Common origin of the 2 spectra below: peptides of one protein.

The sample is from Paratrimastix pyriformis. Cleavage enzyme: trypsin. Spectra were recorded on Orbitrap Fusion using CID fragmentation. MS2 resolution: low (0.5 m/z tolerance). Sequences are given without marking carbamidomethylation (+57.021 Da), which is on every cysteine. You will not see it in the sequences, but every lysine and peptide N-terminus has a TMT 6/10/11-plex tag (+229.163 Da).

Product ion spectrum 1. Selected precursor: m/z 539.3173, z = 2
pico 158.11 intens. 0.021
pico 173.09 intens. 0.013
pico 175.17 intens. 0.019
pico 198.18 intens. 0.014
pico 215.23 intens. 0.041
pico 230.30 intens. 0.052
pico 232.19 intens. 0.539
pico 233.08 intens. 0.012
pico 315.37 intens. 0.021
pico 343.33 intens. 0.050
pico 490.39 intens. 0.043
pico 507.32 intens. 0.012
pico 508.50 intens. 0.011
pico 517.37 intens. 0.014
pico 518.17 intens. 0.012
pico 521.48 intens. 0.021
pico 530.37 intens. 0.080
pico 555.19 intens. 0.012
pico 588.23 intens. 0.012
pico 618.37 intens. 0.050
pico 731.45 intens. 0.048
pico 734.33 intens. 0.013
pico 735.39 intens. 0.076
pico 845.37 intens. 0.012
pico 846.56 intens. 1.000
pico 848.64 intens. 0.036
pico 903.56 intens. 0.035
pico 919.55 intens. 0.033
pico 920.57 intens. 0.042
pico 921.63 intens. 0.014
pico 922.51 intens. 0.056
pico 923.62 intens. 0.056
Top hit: LFQIDGR [firm]
Assigned peaks: b5 846.56, y2 232.19, prec-H2O 2+ 530.37, y6 735.39, b3 618.37, b1 343.33, b4 731.45, b2 490.39, y2-NH3 215.23, b6 903.56, a1 315.37, y1-NH3 158.11, y1 175.17

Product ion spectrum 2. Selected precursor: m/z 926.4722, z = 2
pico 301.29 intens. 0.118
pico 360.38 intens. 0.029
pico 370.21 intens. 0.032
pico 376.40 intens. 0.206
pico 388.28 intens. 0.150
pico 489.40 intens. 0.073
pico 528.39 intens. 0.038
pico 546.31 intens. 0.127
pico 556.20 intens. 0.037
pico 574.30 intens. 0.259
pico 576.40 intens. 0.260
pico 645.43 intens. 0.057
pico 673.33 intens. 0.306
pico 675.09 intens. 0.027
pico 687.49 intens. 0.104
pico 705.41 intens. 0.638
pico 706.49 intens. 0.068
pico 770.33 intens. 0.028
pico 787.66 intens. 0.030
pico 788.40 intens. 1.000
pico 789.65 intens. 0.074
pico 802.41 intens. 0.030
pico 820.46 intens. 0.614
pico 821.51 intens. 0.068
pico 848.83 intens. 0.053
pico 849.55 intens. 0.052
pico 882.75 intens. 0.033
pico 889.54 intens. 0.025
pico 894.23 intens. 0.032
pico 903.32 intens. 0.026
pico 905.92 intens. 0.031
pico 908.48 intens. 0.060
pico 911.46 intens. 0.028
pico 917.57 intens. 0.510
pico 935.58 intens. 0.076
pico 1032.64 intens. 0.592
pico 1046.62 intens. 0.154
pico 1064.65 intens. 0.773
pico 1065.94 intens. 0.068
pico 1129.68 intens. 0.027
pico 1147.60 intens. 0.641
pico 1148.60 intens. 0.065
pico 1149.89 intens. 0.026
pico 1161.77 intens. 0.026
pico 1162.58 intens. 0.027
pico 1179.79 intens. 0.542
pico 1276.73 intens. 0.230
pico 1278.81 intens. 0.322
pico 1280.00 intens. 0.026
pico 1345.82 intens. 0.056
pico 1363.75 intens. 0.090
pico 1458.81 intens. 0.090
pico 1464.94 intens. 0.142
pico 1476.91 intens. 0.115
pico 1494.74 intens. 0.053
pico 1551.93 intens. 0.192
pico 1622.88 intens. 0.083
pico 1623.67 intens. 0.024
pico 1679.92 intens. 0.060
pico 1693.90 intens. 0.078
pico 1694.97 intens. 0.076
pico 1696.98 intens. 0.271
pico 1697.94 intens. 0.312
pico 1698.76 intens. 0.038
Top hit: ASWVDEDDESLK [firm]
Assigned peaks: b5 788.40, y7 1064.65, b8 1147.60, y4 705.41, y5 820.46, b7 1032.64, y8 1179.79, y9 1278.81, b4 673.33, y3 576.40, b3 574.30, b9 1276.73, y1 376.40, y11 1551.93, y7-H2O 1046.62, b2 388.28, y10 1464.94, a3 546.31, b1 301.29, b11 1476.91, y4-H2O 687.49, b11-H2O 1458.81, b10 1363.75, y6 935.58, y2 489.40, y5 iso1 821.51, y4 iso1 706.49, b8 iso1 1148.60, a4 645.43, b10-H2O 1345.82, b2-H2O 370.21, y5-H2O 802.41, a2 360.38, b5-H2O 770.33, b8-H2O 1129.68, y8-NH3 1162.58, y8-H2O 1161.77, y9 iso1 1280.00, a6 889.54

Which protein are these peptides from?
U3 small nucleolar RNA-associated protein 18 (PAPYR_4973, A0ABQ8UPA9).

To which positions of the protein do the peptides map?
ASWVDEDDESLK (48-59), LFQIDGR (228-234).

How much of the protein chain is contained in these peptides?
The coverage comes to 19 of 521 residues, or 4%.